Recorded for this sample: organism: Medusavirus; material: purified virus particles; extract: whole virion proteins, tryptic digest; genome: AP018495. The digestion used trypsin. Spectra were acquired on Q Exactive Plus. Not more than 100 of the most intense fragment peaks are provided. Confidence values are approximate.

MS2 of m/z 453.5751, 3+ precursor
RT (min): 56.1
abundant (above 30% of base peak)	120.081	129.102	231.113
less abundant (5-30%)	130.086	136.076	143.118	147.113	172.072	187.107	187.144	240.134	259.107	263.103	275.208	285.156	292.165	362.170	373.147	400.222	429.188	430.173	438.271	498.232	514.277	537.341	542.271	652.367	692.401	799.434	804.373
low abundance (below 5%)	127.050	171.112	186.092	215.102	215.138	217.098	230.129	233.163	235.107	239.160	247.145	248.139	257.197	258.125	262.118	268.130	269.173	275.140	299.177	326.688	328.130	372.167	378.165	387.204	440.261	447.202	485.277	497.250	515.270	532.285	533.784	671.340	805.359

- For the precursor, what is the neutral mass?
  Take the m/z, subtract 1.00728, multiply what remains by 3, and you get 1357.703 Da.

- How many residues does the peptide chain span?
  11 residues.

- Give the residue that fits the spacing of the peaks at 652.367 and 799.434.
  Here the gap is 147.067, a match for phenylalanine (F) with its residue mass of 147.068.

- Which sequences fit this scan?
  * QFNGLFDVYKK (confidence 99%)

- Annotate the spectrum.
  120.081 Imm-F
129.102 y_1-18
130.086 y_1-17
136.076 Imm-Y
143.118 int. GL-28
147.113 y_1
171.112 int. GL
172.072 int. NG
187.107 int. DV-28
215.102 int. DV
235.107 int. FD-28
248.139 a_2
257.197 y_2-18
258.125 b_2-18
259.107 b_2-17
262.118 int. FN
263.103 int. FD
269.173 y_4(2+)
275.208 y_2
285.156 int. NGL
292.165 int. YK
326.688 y_5(2+)
362.170 int. FDV
372.167 b_3-18
373.147 b_3-17
378.165 int. DVY
400.222 y_6(2+)
429.188 b_4-18
430.173 b_4-17
438.271 y_3
447.202 b_4
485.277 y_8(2+)
533.784 y_9-17(2+)
537.341 y_4
542.271 b_5-18
652.367 y_5
799.434 y_6
804.373 b_7-18
805.359 b_7-17